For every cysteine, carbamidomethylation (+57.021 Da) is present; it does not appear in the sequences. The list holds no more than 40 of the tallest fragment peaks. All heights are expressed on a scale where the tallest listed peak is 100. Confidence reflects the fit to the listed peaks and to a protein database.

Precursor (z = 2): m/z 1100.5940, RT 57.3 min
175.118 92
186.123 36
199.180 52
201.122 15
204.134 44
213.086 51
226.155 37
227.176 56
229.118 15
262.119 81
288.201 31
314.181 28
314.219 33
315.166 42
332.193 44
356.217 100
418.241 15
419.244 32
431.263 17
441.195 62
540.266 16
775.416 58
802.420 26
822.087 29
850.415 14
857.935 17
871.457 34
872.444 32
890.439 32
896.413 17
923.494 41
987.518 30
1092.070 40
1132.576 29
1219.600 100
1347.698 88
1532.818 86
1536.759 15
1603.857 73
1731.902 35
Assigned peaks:
175.12 → y1
186.12 → int. GK
199.18 → a2
201.12 → int. SL
227.18 → b2
229.12 → int. VE
288.20 → y2
314.22 → int. GKK
356.22 → b3
419.24 → y3
775.42 → y6
802.42 → y14^2+
857.94 → y15-NH3^2+
872.44 → y7-H2O
890.44 → y7
987.52 → y17^2+
1092.07 → parent-NH3^2+
1132.58 → y9
1219.60 → y10
1347.70 → y11
1532.82 → y13
1603.86 → y14
1731.90 → y15
Peptide: LIELQAGKKSLEDQVEMLR - high
Modifications: none
Formula: C95H166N26O31S
Theoretical neutral mass: 2199.1933 Da
Bonds covered: 13 of 18
Protein match: Glucosidase 2 subunit beta (PRKCSH, P14314)
Protein's organism: Homo sapiens
Neutral mass: 2199.173 Da
Stretches of unproven order: G7-K8, L11-E12, Q14-E16

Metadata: Source species: Homo sapiens. The sample: clinical group: rheumatoid arthritis; material: CD14+ monocytes; method: LC-MS/MS Q Exactive. Protein digestion was performed with trypsin. The technique used to fragment the peptides was HCD.